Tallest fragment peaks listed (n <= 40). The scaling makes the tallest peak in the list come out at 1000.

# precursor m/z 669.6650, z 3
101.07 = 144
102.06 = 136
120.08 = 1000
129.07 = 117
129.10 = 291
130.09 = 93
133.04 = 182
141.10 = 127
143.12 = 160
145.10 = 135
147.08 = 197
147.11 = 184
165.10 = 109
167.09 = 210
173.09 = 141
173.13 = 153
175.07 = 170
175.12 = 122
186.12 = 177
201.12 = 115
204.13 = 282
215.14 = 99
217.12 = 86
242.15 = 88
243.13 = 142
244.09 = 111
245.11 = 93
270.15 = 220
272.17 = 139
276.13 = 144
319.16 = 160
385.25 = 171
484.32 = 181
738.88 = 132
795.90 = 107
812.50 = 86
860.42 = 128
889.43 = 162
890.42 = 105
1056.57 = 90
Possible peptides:
* SSLENPEH[Carbamidomethyl]DESGALVLPR (confidence 60%)
* SSLENPE[Carbamidomethyl]HDESGALVLPR (confidence 15%)
* something unlisted (confidence 25%)
Precursor neutral mass: 2005.973 Da
Marked peaks, taking the likeliest candidate: immonium E (102.06), a2 (147.08), b2 (175.07), y1 (175.12), GAL internal (242.15), b3-H2O (270.15), y2 (272.17), y3 (385.25), y4 (484.32), y13++ (738.88), y14++ (795.90), y8 (812.50), y15++ (860.42), y10 (1056.57)

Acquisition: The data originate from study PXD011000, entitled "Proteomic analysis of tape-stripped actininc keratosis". The sample is from Homo sapiens. The sample: material: skin stratum corneum (tape strip); clinical group: actinic keratosis lesion. The peptides result from digestion with trypsin. Fragment spectra were generated by HCD and measured on Q Exactive.